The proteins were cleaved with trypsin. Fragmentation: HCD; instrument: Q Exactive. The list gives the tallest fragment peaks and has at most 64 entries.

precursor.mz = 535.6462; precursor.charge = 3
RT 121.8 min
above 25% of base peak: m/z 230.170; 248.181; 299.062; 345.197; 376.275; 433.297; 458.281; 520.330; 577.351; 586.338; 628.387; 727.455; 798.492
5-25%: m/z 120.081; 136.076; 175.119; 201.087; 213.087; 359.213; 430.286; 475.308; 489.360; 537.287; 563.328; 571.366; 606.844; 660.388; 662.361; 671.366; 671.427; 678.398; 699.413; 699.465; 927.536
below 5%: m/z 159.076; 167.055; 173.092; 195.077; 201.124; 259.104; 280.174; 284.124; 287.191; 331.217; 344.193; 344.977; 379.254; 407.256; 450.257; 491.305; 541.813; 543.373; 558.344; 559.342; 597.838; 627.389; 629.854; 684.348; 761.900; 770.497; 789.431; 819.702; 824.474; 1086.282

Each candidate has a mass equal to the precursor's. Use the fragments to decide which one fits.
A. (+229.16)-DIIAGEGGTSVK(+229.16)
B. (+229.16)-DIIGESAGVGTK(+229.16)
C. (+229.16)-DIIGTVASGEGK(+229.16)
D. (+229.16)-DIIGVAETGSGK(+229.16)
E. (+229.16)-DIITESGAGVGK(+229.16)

D

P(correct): 99%
Labelled peaks: TG internal = 159.076, AE-CO internal = 173.092, AE internal = 201.087, tag ion = 230.170, y_4-H2O^2 = 280.174, b_1 = 345.197, y_1 = 376.275, a_2 = 430.286, y_2 = 433.297, b_2 = 458.281, y_3 = 520.330, a_3 = 543.373, y_4-H2O = 559.342, b_3 = 571.366, y_4 = 577.351, b_4 = 628.387, y_5-H2O = 660.388, y_5 = 678.398, a_5 = 699.465, b_5 = 727.455, a_6 = 770.497, y_6-H2O = 789.431, b_6 = 798.492, b_7 = 927.536